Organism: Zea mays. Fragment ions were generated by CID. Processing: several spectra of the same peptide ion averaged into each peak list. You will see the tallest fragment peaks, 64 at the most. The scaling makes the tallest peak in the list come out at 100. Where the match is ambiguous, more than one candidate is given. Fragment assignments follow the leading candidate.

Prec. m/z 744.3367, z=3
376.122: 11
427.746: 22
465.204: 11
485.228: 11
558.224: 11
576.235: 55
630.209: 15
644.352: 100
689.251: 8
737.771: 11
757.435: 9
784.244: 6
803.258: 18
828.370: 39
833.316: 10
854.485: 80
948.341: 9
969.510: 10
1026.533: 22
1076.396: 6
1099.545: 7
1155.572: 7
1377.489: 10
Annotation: {"644.352": "y6", "757.435": "y7", "854.485": "y8", "427.746": "y8++", "969.510": "y9", "1026.533": "y10", "1155.572": "y11", "828.370": "y15++", "576.235": "b5", "833.316": "b7", "948.341": "b8", "1076.396": "b9", "1377.489": "b12", "558.224": "b5-H2O", "376.122": "SC[+57.0215]Q internal", "630.209": "PC[+57.0215]DQE internal"}
Candidates, best first:
1. SLSC[+57.0215]QPC[+57.0215]DQEGDPLPGTELK [0.90]
Modifications: carbamidomethylation on C4 and carbamidomethylation on C7 | Formula: C91H147N25O36S2 | Calculated mass: 2229.9882 Da | Cleavages seen: 9 of 19 | Residues the ladder does not order: S1-Q5, P6-C7, P15-K20